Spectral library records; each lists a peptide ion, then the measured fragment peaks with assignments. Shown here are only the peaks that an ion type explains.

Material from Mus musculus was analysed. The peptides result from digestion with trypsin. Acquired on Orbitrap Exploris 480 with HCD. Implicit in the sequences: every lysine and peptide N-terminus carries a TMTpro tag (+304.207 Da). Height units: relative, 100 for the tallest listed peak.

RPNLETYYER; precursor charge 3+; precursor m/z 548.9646
1. 136.077 (93%) imm Y
2. 158.094 (10%) y1-NH3
3. 175.120 (100%) y1
4. 212.104 (15%) int(PN)
5. 231.163 (7%) b1^2+
6. 265.120 (8%) int(TY)
7. 287.137 (12%) y2-NH3
8. 305.216 (27%) tag ion
9. 325.189 (9%) int(PNL)
10. 328.199 (9%) b3-NH3^2+
11. 450.202 (14%) y3-NH3
12. 454.233 (9%) int(PNLE)
13. 457.776 (8%) b5^2+
14. 458.277 (9%) b5^2+ 13C
15. 467.229 (15%) y3
16. 508.300 (11%) b6^2+
17. 589.833 (20%) b7^2+
18. 630.292 (21%) y4
19. 655.389 (20%) b3-NH3
20. 671.366 (10%) b8^2+
21. 671.866 (12%) b8^2+ 13C
22. 731.341 (38%) y5
23. 842.374 (7%) y6-H2O
24. 860.383 (29%) y6
25. 973.470 (9%) y7
26. 1070.485 (7%) y8-NH3
27. 1087.511 (8%) y8
28. 1184.567 (63%) y9
Match confidence: 99%

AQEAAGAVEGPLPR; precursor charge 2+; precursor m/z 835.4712
1. 155.083 (3%) int(GP)
2. 175.120 (10%) y1
3. 255.147 (32%) y2-NH3
4. 272.174 (13%) y2
5. 305.216 (12%) tag ion
6. 348.259 (11%) a1
7. 376.254 (24%) b1
8. 482.312 (8%) y4
9. 504.314 (14%) b2
10. 522.308 (9%) y5-NH3
11. 539.334 (100%) y5
12. 605.362 (6%) a3
13. 633.358 (18%) b3
14. 668.376 (8%) y6
15. 704.396 (16%) b4
16. 767.447 (6%) y7
17. 775.433 (13%) b5
18. 826.958 (8%) precursor-NH3^2+
19. 832.459 (10%) b6
20. 838.485 (7%) y8
21. 875.498 (4%) a7
22. 895.507 (13%) y9
23. 903.494 (23%) b7
24. 966.544 (16%) y10
25. 1002.564 (13%) b8
26. 1037.582 (29%) y11
27. 1131.607 (14%) b9
28. 1166.625 (16%) y12
29. 1188.629 (8%) b10
30. 1276.675 (3%) y13-H2O
31. 1277.661 (6%) y13-NH3
32. 1294.683 (25%) y13
Match confidence: 99%